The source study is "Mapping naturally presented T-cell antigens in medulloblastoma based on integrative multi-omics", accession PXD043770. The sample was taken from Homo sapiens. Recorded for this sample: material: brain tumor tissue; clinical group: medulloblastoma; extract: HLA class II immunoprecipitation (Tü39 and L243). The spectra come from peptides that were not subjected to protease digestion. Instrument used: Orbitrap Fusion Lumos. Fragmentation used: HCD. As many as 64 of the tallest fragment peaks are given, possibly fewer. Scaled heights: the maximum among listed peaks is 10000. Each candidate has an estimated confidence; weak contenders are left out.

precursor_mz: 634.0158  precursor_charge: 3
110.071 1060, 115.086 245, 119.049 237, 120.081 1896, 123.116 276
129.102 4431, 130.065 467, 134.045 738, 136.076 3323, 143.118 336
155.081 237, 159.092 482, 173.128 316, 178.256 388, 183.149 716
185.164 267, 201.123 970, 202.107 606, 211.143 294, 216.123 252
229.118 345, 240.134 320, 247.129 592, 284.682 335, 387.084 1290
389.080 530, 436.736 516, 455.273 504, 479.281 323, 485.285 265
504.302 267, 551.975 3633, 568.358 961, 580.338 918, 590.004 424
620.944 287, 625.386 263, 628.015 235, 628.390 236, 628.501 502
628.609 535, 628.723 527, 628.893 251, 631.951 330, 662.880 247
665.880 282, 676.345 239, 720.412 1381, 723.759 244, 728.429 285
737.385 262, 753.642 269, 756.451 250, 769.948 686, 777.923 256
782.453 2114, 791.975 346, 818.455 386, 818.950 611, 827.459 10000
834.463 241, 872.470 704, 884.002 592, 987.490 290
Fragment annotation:
m/z 120.081: b2-NH3 2+
m/z 134.045: y1
m/z 229.118: y2-H2O
m/z 247.129: y2
m/z 284.682: b5 2+
m/z 455.273: b4
m/z 568.358: b5
m/z 628.015: precursor-H2O 3+
m/z 720.412: b12 2+
m/z 769.948: b13 2+
m/z 782.453: b7
m/z 818.455: b14-H2O 2+
m/z 818.950: b14-NH3 2+
m/z 827.459: b14 2+
m/z 884.002: b15 2+
Best match: VRAQLVDMKRLEVDID
P(correct): 90%
Mods: none; Molecular formula: C81H142N24O26S; Calculated mass: 1899.0248 Da; Precursor error: +0.4 ppm; Bond coverage: 7 of 15; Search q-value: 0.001; Protein: Fibrinogen alpha chain (FGA, P02671); Organism: Homo sapiens; Measured neutral mass: 1899.026 Da; Residues the ladder does not order: V1-Q4, V6-D7, M8-E12